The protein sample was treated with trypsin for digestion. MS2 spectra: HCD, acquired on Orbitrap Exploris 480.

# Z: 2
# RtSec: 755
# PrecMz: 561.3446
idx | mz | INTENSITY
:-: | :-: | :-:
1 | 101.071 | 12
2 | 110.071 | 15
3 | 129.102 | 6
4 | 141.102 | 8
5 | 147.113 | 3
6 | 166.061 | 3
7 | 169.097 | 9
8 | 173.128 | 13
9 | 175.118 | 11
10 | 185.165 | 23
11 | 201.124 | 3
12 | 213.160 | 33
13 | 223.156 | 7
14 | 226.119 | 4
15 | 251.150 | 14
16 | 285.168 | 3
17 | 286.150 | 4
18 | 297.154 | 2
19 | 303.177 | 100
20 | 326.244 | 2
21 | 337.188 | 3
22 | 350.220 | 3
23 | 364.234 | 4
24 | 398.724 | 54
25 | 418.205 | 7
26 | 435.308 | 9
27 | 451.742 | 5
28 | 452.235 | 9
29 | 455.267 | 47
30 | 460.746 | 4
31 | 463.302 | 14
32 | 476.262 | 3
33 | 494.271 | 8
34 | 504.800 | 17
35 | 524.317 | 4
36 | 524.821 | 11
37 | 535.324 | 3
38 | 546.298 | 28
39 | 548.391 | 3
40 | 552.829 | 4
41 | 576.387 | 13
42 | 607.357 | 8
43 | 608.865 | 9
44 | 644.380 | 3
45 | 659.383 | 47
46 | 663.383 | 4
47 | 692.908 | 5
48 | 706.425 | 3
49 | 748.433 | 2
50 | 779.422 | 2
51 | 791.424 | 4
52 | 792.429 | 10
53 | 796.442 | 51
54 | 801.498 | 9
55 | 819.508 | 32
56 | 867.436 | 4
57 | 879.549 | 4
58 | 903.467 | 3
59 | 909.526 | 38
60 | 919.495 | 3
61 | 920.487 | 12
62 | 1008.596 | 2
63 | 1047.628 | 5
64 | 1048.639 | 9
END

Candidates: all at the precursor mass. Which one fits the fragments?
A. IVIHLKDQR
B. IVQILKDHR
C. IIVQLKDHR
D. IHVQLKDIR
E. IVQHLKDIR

The answer is IVIHLKDQR, option A. Matching the b and y ions to the spectrum gives 16 for A, 6 for B, 6 for C, 5 for D and 6 for E.

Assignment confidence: 99%
Labelled peaks: 175.118 y1+, 303.177 y2+, 418.205 y3+, 546.298 y4+, 659.383 y5+, 796.442 y6+, 398.724 y6++, 909.526 y7+, 455.267 y7++, 1008.596 y8+, 504.800 y8++, 213.160 b2+, 326.244 b3+, 463.302 b4+, 576.387 b5+, 819.508 b7+, 285.168 y2-H2O+, 286.150 y2-NH3+, 779.422 y6-NH3+, 801.498 b7-H2O+, 185.165 a2+, 435.308 a4+, 548.391 a5+, 552.829 precursor-NH3++, 223.156 IH-CO internal, 251.150 IH internal, 350.220 VIH internal, 364.234 IHL internal, 494.271 HLKD internal, 101.071 Imm-Q, 110.071 Imm-H